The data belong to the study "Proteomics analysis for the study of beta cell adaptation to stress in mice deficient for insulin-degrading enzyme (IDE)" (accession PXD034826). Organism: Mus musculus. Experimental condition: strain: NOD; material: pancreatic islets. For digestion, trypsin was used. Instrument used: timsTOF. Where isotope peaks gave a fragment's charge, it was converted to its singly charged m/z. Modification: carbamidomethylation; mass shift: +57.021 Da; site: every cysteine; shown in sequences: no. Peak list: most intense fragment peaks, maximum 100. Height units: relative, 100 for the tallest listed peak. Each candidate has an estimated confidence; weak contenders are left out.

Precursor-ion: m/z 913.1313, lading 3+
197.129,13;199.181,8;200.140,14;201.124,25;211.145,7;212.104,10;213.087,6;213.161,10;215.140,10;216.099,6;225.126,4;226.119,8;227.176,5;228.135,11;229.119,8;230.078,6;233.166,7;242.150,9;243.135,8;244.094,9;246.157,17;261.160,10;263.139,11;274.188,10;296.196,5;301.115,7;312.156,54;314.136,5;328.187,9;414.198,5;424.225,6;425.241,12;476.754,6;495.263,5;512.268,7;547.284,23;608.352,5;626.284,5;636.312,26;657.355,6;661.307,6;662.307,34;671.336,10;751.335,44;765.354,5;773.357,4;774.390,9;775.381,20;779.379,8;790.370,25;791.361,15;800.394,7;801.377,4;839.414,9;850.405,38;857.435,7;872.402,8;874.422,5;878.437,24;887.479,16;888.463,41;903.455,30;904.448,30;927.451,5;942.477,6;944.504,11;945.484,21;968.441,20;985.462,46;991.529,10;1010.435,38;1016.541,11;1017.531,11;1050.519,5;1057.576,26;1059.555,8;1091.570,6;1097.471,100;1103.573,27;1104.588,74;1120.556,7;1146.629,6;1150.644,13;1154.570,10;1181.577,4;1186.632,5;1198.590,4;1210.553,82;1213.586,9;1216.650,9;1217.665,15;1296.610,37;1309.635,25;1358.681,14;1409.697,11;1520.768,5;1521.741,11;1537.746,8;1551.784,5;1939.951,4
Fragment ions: y(2) at 274.188; y(5) at 547.284; y(6) at 662.307; y(7) at 790.370; y(8) at 903.455; y(9) at 1016.541; y(10) at 1103.573; y(11) at 1216.650; y(14) at 1551.784; b(5) at 661.307; b(6) at 774.390; b(7) at 887.479; b(8) at 944.504; b(9) at 1057.576; b(10) at 1186.632; b(12) at 1358.681; b(13) at 1521.741; y(7)-NH3 at 773.357; b(12)-NH3++ at 671.336
Peptide matches: {"RNDFQLIGIQ[Deamidated]DGYLSLLQDSGEVR": 0.90}
Modifications: deamidation on Q10
Chemical formula: C119H189N33O41
Mass error: +0.1 ppm
Explained intensity: 19%
Bonds covered: 15 of 23
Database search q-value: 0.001
From protein: Eukaryotic translation initiation factor 5A-1 (Eif5a, P63242)
Precursor neutral mass: 2736.372 Da